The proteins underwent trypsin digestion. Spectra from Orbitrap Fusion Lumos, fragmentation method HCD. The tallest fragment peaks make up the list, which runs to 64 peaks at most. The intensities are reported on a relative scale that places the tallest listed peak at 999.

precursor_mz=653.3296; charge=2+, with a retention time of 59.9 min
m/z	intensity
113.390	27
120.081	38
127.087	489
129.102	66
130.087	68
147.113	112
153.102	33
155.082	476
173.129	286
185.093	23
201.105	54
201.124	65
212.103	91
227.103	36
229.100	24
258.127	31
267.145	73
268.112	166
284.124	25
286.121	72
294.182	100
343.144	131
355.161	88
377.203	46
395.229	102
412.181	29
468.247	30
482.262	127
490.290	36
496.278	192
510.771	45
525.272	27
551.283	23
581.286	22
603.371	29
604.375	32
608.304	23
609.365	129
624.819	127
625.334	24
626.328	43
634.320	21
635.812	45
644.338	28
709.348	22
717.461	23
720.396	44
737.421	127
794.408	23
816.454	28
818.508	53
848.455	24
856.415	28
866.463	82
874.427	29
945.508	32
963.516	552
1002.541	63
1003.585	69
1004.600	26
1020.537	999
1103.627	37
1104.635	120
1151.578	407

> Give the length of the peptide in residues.
A total of 12 residues.

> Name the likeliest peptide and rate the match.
{"GPMGPEQLTTFK": 0.99}

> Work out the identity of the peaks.
1020.537: y(9)
963.516: y(8)
127.087: a(2)
155.082: b(2)
1151.578: y(10)
496.278: y(4)
268.112: b(3)-H2O
343.144: b(4)
609.365: y(5)
624.819: y(11)++
737.421: y(6)
482.262: y(8)++
147.113: y(1)
395.229: y(3)
294.182: y(2)
355.161: PEQ internal
866.463: y(7)
286.121: b(3)
130.087: y(1)-NH3
129.102: y(1)-H2O
201.105: PM-CO internal
510.771: y(9)++
720.396: y(6)-NH3
120.081: imm(F)
227.103: PE internal
945.508: y(8)-H2O
258.127: a(3)
468.247: PEQL internal
412.181: GPEQ internal
284.124: GPE internal
229.100: PM internal
848.455: y(7)-H2O
Probably co-isolated: SITGQTLLLTEK [z=2] - b(2) 201.124, y(3) 377.203, y(4) 490.290, y(5) 603.371, y(10) 1103.627